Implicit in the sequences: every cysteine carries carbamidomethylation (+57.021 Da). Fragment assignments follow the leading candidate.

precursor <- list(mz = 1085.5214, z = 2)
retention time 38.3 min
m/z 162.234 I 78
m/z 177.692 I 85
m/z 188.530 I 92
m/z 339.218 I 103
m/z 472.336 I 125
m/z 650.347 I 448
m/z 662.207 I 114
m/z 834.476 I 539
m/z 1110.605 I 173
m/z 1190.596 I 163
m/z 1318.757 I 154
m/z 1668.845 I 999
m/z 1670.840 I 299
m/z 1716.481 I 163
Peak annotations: y5 = 650.347, y7 = 834.476, y9 = 1110.605, y14 = 1668.845
Candidate sequences:
1. IDDGTPSDCVYLAINELFK	low
Neutral mass: 2169.028 Da

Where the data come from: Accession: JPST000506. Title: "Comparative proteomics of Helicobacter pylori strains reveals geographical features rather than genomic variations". Conditions of this sample: organism: Helicobacter pylori. The peptides result from digestion with trypsin.